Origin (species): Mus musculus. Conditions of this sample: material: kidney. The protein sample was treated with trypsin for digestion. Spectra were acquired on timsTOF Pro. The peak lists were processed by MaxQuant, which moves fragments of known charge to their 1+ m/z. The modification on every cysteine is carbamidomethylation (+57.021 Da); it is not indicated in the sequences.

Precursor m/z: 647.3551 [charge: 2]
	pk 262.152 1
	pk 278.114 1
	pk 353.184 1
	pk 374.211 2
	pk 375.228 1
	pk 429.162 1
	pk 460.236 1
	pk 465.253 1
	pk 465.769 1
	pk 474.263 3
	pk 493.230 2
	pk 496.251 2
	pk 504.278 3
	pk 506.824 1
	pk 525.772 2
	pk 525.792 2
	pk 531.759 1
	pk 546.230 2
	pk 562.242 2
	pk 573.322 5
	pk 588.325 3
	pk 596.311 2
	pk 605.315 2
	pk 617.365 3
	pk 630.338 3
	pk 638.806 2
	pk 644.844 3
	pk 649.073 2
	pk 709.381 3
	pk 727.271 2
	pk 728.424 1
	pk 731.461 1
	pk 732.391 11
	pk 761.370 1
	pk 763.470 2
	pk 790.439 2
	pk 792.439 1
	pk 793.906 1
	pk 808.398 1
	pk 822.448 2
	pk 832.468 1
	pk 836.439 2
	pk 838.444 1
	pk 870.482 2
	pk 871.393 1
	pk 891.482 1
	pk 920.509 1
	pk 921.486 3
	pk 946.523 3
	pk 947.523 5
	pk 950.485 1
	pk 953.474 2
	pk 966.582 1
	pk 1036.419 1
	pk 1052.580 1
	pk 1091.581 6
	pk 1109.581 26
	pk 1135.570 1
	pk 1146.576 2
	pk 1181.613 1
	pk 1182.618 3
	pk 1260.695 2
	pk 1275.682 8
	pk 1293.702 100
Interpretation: LAYK(+86.04)DLEISR
Estimated probability: 90%
Other candidates: none
Modifications: hydroxyisobutyrylation on K4
Calculated monoisotopic mass: 1292.6976 Da
Error: -1.5 ppm
Explained intensity: 62%
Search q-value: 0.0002
Protein: ADP-ribosylation factor GTPase-activating protein 3 (Arfgap3, Q9D8S3)
Protein's organism: Mus musculus
Measured neutral mass: 1292.696 Da
Order not fixed by the main ion series: L1-A2, S9-R10
Marked peaks: 1293.702 = parent | 1109.581 = y8 | 732.391 = y6 | 1091.581 = y8-18 | 617.365 = y5 | 946.523 = y7 | 504.278 = y4 | 790.439 = b6 | 493.230 = internal YK(+86.04)D | 465.253 = y7-17^2 | 375.228 = y3 | 460.236 = b7^2 | 262.152 = y2